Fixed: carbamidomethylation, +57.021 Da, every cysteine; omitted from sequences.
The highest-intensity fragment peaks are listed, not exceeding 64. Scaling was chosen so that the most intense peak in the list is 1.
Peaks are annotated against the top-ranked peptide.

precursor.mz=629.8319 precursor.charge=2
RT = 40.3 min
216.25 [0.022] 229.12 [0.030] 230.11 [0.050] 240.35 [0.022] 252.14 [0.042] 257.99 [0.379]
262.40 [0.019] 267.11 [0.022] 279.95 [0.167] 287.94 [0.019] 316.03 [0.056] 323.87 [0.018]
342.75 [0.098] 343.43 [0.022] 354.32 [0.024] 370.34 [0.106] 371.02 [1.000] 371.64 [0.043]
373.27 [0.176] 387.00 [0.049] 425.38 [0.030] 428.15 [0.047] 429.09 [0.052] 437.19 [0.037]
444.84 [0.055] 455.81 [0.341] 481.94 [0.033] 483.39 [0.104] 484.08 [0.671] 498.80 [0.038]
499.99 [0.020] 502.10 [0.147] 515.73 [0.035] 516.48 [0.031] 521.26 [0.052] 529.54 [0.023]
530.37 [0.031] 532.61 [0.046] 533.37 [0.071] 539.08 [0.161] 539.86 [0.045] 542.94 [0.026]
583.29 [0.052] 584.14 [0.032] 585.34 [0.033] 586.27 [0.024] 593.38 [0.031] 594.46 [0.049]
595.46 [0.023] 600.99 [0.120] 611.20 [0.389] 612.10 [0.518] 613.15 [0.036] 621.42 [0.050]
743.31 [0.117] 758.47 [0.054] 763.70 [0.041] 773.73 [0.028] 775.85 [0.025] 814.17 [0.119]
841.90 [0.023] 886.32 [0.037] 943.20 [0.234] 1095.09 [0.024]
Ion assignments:
373.27,y3+ +LLK
533.37,y4+ +C
743.31,y6+ +IP
814.17,y7+ +A
943.20,y8+ +E
316.03,b2+ +WE
886.32,b7+
611.20,b5-H2O+
287.94,a2+
Proposed peptide: WEEAIPCLLK (strong, 95%)
Mods: only the fixed ones
Molecular formula: C58H91N13O16S
Theoretical neutral mass: 1257.6427 Da
Precursor mass error: +5.2 ppm
Explained intensity: 19%
Backbone bonds with an ion: 5 of 9
Protein's organism: Trichococcus patagoniensis
Measured neutral mass: 1257.649 Da
Order taken from the database: W1-E2, I5-P6, L8-K10

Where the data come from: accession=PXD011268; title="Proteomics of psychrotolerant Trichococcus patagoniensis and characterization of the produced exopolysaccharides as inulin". The sample was sourced from Trichococcus patagoniensis. Sample details: strain: DSM 18806T; material: cells; treatment: growth at 30 °C; extract: French press lysate, in-gel tryptic digest; fraction: gel slice a. Cleavage enzyme: trypsin. Setup: LTQ Orbitrap, CID. Low-resolution MS/MS; allow 0.5 m/z on fragment masses.